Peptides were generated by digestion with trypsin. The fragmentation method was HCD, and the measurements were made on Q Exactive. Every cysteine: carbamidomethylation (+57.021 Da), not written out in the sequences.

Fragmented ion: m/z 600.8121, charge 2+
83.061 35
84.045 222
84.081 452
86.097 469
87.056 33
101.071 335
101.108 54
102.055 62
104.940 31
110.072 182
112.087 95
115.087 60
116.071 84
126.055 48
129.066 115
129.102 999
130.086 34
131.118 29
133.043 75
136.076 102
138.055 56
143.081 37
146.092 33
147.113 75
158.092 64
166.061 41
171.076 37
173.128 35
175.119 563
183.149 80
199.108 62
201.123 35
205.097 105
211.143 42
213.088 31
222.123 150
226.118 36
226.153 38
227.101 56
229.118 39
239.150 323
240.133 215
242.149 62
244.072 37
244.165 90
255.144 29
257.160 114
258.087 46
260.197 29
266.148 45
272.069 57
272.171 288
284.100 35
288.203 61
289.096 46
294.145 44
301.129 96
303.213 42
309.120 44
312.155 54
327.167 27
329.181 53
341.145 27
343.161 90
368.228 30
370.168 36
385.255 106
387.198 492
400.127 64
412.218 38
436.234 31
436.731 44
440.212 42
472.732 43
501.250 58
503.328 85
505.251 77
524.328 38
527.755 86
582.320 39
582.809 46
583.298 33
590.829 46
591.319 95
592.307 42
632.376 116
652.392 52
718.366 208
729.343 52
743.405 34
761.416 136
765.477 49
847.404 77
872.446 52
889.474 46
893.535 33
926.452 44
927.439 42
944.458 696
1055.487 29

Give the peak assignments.
175.119 [y1 +R], 505.251 [y4 +GWS], 718.366 [y7 +GGV], 847.404 [y8 +E], 944.458 [y9 +P], 472.732 [y9^2], 257.160 [b2 +KQ], 158.092 [y1-17], 926.452 [y9-18], 927.439 [y9-17], 1055.487 [y10-17], 527.755 [y10-18^2], 239.150 [b2-18], 240.133 [b2-17], 101.108 [a1], 341.145 [internal-PEGG], 343.161 [internal-EGGV], 440.212 [internal-PEGGV], 84.045 [E-18 immonium], 84.081 [K-17 immonium], 101.071 [Q immonium], 102.055 [E immonium], 112.087 [R-17 immonium]

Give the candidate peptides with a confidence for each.
KQPEGGVGWSR
Assignment confidence: confident

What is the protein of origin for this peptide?
Endosialin (CD248, Q9HCU0), residues 215 to 225.